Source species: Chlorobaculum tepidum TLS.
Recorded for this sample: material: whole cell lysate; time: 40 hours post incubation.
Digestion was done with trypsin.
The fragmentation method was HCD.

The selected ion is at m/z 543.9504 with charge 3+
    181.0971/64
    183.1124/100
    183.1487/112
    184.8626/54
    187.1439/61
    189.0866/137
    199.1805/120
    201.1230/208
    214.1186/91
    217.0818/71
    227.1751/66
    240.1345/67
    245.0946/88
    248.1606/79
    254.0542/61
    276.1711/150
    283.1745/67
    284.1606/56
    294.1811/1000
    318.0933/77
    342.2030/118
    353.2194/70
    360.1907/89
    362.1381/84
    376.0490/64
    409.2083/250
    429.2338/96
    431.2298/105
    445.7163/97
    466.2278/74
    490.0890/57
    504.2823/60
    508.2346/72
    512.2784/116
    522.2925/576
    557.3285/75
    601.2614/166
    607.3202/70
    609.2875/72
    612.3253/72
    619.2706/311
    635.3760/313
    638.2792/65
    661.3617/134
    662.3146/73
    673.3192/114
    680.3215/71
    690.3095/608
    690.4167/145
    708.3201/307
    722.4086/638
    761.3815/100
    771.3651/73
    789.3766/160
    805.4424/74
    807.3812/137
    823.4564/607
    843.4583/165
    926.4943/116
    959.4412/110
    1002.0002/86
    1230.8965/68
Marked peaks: int(VT-H2O) = 183.1124 | a2 = 189.0866 | int(IL-CO) = 199.1805 | int(VT) = 201.1230 | b2 = 217.0818 | int(IL) = 227.1751 | y2-H2O = 276.1711 | y2 = 294.1811 | int(ILD) = 342.2030 | b3-H2O = 362.1381 | y3 = 409.2083 | int(SILD) = 429.2338 | b8-H2O++ = 445.7163 | y4-H2O = 504.2823 | b4 = 508.2346 | y4 = 522.2925 | b5-H2O = 619.2706 | y5 = 635.3760 | a6 = 680.3215 | b6-H2O = 690.3095 | b6 = 708.3201 | y6 = 722.4086 | b7-H2O = 789.3766 | y7-H2O = 805.4424 | b7 = 807.3812 | y7 = 823.4564
Possible peptides:
  ESYKEAVTSILDFK | 0.99
Mods: none
Chemical formula: C74H116N16O25
Calculated monoisotopic mass: 1628.8298 Da
Intensity explained: 67%
Bonds covered: 9 of 13
Protein match: Transcriptional regulator (CT1569, Q8KC57)
Residues: 136-149
Measured neutral mass: 1628.829 Da